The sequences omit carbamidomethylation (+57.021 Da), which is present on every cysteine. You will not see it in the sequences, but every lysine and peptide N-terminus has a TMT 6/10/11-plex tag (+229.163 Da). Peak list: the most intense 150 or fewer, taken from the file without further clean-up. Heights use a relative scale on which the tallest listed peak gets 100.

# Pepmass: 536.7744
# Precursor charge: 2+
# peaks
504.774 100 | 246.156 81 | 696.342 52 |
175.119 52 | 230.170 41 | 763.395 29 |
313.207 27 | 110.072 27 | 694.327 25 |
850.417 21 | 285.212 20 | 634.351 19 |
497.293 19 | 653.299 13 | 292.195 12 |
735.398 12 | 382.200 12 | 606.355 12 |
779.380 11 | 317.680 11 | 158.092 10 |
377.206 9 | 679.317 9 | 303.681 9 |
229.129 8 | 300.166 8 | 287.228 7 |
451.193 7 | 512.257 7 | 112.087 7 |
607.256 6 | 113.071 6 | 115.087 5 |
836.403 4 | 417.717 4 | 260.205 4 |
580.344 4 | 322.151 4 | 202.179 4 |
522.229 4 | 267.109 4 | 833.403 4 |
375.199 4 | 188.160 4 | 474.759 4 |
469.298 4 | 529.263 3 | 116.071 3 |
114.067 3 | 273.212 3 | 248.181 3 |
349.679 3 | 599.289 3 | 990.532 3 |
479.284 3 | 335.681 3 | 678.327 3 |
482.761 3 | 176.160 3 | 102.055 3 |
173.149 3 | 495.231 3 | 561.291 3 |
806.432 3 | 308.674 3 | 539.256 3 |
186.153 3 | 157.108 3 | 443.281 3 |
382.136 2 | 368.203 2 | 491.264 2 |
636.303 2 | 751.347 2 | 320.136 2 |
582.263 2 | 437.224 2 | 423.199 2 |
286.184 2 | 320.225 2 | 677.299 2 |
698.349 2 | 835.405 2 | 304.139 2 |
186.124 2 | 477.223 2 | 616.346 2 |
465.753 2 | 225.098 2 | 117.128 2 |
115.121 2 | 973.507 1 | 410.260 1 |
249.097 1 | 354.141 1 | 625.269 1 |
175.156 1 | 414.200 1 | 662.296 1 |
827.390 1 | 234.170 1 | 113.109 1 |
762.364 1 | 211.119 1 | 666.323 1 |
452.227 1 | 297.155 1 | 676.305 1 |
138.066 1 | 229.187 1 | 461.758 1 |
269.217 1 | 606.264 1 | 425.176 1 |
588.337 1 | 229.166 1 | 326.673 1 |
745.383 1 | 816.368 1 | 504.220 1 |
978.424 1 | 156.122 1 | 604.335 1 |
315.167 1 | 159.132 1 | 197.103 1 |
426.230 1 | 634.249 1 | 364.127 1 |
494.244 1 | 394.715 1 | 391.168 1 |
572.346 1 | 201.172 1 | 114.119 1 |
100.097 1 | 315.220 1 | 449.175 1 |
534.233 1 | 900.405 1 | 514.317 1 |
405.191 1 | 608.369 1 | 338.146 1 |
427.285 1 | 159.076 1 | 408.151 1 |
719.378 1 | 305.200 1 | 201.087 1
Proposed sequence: M(+15.99)PSHEAR (confidence 0.99)
Mods: oxidation on M1; Chemical formula: C41[13C]4H74N13[15N]O14S; Source protein: Isoform CSBP1 of Mitogen-activated protein kinase 14 (MAPK14, Q16539-2); Organism: Homo sapiens
Assigned peaks: 175.12 -> y(1) | 246.16 -> y(2) | 375.20 -> y(3) | 512.26 -> y(4) | 599.29 -> y(5) | 696.34 -> y(6) | 377.21 -> b(1) | 561.29 -> b(3) | 698.35 -> b(4) | 349.68 -> b(4)^2 | 827.39 -> b(5) | 414.20 -> b(5)^2 | 157.11 -> y(1)-H2O | 158.09 -> y(1)-NH3 | 229.13 -> y(2)-NH3 | 494.24 -> y(4)-H2O | 495.23 -> y(4)-NH3 | 582.26 -> y(5)-NH3 | 678.33 -> y(6)-H2O | 679.32 -> y(6)-NH3 | 410.26 -> b(2)-CH4SO | 497.29 -> b(3)-CH4SO | 634.35 -> b(4)-CH4SO | 763.40 -> b(5)-CH4SO | 405.19 -> b(5)-H2O^2 | 504.77 -> precursor-CH4SO^2 | 304.14 -> int(PSH-H2O) | 320.14 -> int(HEA-H2O) | 322.15 -> int(PSH) | 338.15 -> int(HEA) | 354.14 -> int(SHE) | 425.18 -> int(SHEA) | 451.19 -> int(PSHE) | 522.23 -> int(PSHEA) | 102.06 -> immonium E | 110.07 -> immonium H | 112.09 -> immonium R-NH3 | 230.17 -> intact tag

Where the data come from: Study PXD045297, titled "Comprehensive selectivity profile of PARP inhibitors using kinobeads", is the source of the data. Sampled organism(s): Homo sapiens. The sample: material: lysate mix of HEK293, K-562, HepG2 cells and placenta; method: kinobeads pull-down, TMT labelled. Digested with trypsin.